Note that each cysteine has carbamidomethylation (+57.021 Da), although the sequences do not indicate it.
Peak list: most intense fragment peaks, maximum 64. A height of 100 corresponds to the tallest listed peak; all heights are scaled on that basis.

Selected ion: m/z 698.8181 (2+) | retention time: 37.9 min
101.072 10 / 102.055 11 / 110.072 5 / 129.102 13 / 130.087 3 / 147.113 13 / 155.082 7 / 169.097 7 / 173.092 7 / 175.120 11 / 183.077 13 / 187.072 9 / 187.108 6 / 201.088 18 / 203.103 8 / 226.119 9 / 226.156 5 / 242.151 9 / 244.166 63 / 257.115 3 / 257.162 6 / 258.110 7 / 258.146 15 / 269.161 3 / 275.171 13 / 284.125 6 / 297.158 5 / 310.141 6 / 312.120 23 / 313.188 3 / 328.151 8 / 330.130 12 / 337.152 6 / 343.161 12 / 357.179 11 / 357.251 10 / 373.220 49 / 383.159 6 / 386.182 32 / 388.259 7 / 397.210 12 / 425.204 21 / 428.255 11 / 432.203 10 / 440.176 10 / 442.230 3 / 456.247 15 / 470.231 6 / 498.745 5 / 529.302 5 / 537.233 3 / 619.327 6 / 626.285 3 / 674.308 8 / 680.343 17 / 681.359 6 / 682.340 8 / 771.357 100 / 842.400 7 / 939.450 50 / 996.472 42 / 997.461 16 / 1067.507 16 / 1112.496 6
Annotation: {"175.120": "y1", "432.203": "y3", "674.308": "y7", "771.357": "y8", "386.182": "y8^2", "842.400": "y9", "939.450": "y10", "470.231": "y10^2", "996.472": "y11", "498.745": "y11^2", "1067.507": "y12", "201.088": "b2", "330.130": "b3", "626.285": "b7", "183.077": "b2-18", "312.120": "b3-18", "383.159": "b4-18", "440.176": "b5-18", "537.233": "b6-18", "102.055": "a1", "173.092": "a2", "155.082": "int GP", "169.097": "int PA", "226.119": "int AGP", "258.110": "int EAG", "297.158": "int AGPA"}
Candidates, best first: {"EAEAGPAPGGGAPCR": "very high"}
PTMs: only the fixed ones; Calculated mass: 1395.6201 Da; Precursor error: +1.1 ppm; Intensity explained: 50%; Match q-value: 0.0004; Source protein: Peroxisomal biosis factor 6 (PEX6, A0A8V0Z948); Residues: 168-182; Observed mass: 1395.622 Da

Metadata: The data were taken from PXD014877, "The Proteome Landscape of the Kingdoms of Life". Sample conditions: organism: Gallus gallus; fraction: high-pH fraction 7. The peptides come from proteins digested with trypsin. For these measurements the instrument was Q Exactive and fragmentation was done by HCD.